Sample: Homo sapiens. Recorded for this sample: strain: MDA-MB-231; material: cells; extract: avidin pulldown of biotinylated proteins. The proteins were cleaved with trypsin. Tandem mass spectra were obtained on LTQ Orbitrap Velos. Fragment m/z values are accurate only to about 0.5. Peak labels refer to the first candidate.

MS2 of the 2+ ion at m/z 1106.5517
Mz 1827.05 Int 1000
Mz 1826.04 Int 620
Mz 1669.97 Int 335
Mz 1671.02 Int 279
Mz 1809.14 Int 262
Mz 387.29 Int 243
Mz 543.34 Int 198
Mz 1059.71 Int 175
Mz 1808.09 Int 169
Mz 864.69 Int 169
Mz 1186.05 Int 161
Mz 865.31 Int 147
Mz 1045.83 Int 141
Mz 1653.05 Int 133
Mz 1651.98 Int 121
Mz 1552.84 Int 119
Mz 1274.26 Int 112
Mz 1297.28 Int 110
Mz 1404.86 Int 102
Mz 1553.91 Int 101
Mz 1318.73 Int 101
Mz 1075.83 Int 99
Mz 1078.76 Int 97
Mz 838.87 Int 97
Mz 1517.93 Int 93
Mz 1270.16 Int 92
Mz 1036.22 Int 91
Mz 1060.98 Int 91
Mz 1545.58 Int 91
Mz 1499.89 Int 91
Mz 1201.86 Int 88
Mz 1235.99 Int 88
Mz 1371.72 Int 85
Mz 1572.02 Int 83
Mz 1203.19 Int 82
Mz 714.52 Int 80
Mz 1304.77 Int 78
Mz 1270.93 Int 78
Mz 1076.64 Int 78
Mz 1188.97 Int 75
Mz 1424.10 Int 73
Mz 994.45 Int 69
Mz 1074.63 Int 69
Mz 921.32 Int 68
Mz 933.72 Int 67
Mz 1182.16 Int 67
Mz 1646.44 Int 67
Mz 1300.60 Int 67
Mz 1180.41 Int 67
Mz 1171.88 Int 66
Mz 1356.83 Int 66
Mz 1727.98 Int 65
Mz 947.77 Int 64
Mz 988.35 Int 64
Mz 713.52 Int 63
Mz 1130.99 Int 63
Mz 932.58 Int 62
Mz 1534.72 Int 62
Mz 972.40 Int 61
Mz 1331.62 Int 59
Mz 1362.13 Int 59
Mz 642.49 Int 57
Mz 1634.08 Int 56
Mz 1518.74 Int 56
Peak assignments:
387.29,y3
543.34,y5
642.49,y6
713.52,y7
1499.89,b14
1669.97,b16
1826.04,b18
1552.84,b15-H2O
1651.98,b16-H2O
1808.09,b18-H2O
1671.02,b16 M+1
Likeliest peptide: (carb)-EISLPILC(cam)NASNGSAVGVPDR
Confidence: very low, 35%
Alternatives: another sequence or form - moderate, 65%
Observed mass: 2211.089 Da